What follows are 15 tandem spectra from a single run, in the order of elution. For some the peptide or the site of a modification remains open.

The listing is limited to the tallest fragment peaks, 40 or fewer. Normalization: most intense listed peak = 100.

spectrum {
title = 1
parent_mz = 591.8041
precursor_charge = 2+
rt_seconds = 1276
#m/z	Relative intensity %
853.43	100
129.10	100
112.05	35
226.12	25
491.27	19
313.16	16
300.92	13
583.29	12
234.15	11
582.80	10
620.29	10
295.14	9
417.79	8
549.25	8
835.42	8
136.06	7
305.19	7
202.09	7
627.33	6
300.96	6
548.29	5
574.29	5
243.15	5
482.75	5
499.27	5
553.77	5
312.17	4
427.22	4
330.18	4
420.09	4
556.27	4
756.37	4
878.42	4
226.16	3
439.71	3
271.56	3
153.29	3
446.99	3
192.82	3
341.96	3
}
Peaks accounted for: nothing assigned
Match: unassigned
Observed mass: 1181.594 Da

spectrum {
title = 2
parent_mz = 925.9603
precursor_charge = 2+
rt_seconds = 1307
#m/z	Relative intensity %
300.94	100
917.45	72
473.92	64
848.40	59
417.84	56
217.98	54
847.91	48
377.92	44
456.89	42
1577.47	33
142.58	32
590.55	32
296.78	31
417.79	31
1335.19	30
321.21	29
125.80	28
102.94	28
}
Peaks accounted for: nothing assigned
Match: none found
Observed mass: 1849.906 Da

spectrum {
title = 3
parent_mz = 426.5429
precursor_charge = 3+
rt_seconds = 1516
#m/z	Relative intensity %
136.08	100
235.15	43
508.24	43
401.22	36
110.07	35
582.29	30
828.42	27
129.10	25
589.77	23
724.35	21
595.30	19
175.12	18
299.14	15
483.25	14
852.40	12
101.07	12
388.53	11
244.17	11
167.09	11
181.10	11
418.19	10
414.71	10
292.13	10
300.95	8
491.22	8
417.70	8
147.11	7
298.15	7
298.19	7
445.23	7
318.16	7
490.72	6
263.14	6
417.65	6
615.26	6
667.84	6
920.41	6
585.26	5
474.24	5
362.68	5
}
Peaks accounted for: nothing assigned
Match: unassigned
Observed mass: 1276.607 Da

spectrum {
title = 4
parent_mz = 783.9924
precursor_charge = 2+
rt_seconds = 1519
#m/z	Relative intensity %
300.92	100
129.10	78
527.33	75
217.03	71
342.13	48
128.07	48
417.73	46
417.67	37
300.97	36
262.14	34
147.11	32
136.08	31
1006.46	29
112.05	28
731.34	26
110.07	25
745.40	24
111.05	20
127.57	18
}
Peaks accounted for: nothing assigned
Match: none found
Observed mass: 1565.970 Da

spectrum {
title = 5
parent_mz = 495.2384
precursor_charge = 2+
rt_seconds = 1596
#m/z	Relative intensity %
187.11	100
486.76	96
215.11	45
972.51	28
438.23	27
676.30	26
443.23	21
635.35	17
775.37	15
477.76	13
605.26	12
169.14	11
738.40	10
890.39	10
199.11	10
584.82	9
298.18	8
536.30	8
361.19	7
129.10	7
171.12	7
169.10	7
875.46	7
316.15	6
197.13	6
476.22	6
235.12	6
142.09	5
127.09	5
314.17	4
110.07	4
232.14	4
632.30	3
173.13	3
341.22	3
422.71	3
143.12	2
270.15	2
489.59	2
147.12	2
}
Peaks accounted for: nothing assigned
Match: no reliable match
Observed mass: 988.462 Da

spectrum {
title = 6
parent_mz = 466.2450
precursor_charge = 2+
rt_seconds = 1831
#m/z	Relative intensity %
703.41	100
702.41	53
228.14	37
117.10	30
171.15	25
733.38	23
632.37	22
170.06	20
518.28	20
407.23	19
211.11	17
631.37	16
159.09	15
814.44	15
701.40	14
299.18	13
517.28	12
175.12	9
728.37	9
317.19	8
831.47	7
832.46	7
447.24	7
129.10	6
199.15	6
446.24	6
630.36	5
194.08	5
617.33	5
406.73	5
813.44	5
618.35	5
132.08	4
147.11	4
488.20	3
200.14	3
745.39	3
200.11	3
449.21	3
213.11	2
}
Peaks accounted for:
y1 147.11
Imm-W 159.09
y5 617.33
y6-NH3 728.37
y6 745.39
Match: WQDLNQK
Conf.: about even
Observed mass: 930.475 Da

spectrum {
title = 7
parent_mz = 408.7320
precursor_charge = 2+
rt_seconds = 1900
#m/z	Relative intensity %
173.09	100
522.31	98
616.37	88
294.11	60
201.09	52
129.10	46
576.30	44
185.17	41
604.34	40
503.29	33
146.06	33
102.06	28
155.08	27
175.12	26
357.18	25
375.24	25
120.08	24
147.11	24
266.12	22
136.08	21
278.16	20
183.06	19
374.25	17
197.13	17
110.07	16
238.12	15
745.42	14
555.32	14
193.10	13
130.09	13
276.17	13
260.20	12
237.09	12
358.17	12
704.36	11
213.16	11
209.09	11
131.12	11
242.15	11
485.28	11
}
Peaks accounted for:
Imm-E 102.06
y1-H2O 129.10
y1-NH3 130.09
y1 147.11
a2 173.09
b2 201.09
y2 260.20
internal IEN 357.18
y3 374.25
y4-H2O 485.28
y4 503.29
y5 616.37
y6 745.42
Match: AEIENIK
Conf.: more likely than not
Alternatives: AELENLK (less likely)
I/L variants: identical fragment masses.
Observed mass: 815.449 Da

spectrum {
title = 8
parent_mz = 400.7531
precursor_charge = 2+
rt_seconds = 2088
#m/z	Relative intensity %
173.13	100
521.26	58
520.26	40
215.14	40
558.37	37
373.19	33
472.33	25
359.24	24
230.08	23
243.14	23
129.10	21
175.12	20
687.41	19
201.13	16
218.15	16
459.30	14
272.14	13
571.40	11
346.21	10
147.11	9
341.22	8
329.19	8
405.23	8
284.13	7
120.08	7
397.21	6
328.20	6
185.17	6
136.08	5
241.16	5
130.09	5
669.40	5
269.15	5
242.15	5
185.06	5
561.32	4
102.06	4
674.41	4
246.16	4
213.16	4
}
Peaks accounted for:
Imm-E 102.06
y1-H2O 129.10
y1-NH3 130.09
y1 147.11
y2-NH3 201.13
a2 215.14
y2 218.15
b2 243.14
y3-H2O 328.20
y3-NH3 329.19
internal VIQ 341.22
y3 346.21
y4 459.30
y5 558.37
y6-H2O 669.40
y6 687.41
Match: LEVIQAK
Conf.: highly likely
Precursor mass error: +14.1 ppm | Observed mass: 799.492 Da

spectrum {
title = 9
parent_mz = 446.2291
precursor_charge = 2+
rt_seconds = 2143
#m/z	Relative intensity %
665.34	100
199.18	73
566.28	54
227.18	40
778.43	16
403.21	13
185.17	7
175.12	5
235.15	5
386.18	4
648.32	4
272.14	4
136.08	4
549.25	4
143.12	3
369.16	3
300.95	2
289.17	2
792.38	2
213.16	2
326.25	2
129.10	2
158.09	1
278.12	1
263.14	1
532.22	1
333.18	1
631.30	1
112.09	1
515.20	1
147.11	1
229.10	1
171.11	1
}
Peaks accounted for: nothing assigned
Match: unassigned
Observed mass: 890.444 Da

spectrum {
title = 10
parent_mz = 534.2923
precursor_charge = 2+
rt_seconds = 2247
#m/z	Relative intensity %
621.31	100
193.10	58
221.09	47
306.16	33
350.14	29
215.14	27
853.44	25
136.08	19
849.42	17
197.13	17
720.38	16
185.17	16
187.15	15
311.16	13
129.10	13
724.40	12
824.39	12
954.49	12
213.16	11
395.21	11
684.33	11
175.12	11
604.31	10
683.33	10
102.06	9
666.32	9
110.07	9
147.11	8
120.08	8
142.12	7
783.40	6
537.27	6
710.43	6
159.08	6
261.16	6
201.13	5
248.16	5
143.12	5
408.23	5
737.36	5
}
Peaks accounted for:
Imm-E 102.06
y1-H2O 129.10
Imm-Y 136.08
y1 147.11
a2 187.15
b2-H2O 197.13
b2 215.14
y2 248.16
y6 724.40
y7 853.44
y8 954.49
Match: LTEYAEITK
Conf.: highly likely
Precursor mass error: +14.4 ppm | Protein match: ATP-binding cassette domain-containing protein (KII88_00350, A0AB35FWN8) | Observed mass: 1066.570 Da
Apparently also in the isolation window: ELSAEEFNK, charge 2, m/z 533.76; its peaks: y2 261.16, y3 408.23, y4 537.27, y5 666.32, y6 737.36, y7 824.39

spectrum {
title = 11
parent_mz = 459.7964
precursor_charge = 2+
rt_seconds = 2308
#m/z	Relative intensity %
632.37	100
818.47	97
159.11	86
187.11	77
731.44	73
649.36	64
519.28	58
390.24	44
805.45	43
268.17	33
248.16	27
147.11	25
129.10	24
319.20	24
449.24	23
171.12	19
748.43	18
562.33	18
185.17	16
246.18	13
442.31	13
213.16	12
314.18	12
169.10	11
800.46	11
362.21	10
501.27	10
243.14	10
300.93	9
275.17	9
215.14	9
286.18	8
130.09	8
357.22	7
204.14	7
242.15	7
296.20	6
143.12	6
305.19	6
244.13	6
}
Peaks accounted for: nothing assigned
Match: no confident match
Observed mass: 917.578 Da

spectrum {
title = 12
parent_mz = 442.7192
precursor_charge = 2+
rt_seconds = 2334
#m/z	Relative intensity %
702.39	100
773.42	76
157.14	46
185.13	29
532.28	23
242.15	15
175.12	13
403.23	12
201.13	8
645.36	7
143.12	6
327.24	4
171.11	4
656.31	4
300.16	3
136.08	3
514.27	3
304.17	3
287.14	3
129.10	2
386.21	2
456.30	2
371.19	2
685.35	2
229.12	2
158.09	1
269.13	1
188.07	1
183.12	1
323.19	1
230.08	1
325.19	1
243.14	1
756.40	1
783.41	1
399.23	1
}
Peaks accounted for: nothing assigned
Match: no confident match
Observed mass: 883.424 Da

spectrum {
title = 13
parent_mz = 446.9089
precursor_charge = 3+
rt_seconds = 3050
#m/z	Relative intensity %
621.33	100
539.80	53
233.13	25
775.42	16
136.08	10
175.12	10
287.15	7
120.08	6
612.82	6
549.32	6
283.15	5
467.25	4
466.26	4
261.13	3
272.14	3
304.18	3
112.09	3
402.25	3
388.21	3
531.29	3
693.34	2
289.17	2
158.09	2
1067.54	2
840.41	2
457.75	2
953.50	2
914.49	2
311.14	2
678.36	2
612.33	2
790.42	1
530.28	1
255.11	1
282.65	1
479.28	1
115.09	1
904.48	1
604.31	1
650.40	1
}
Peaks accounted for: nothing assigned
Match: unknown
Observed mass: 1337.705 Da

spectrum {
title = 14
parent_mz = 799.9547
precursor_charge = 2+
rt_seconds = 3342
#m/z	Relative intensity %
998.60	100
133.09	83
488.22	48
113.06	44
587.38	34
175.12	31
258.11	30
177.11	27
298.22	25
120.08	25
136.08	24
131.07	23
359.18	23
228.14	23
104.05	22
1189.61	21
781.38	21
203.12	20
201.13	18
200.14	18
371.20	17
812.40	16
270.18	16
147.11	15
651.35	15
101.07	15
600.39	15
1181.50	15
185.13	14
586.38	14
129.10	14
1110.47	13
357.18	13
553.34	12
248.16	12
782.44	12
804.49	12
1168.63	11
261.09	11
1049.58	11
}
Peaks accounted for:
Imm-M 104.05
y1 147.11
a2 203.12
internal VQE 357.18
b3 359.18
internal QEI 371.20
b4 488.22
b7-H2O 781.38
y9 998.60
Match: MVQEIPTIQIIDAK
Conf.: about even
Observed mass: 1597.895 Da

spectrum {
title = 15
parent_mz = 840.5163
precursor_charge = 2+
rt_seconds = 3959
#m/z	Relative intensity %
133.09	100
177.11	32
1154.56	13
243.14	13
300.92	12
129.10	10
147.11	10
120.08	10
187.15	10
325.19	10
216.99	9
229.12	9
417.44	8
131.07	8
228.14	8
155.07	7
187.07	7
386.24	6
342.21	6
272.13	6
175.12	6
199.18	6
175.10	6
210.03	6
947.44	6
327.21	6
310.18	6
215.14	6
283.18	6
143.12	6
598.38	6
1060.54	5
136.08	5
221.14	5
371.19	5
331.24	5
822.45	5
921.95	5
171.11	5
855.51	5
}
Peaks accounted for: nothing assigned
Match: unassigned
Observed mass: 1679.018 Da

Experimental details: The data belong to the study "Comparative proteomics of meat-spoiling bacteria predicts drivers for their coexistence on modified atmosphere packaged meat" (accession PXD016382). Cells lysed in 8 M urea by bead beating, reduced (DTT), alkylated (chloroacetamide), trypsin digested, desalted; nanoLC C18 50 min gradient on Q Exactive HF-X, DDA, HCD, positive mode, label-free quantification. Experimental condition: material: bacterial cells; medium: meat simulation medium; time: exponential growth phase. The protease here was trypsin. The fragmentation method was HCD, and the measurements were made on Q Exactive HF-X.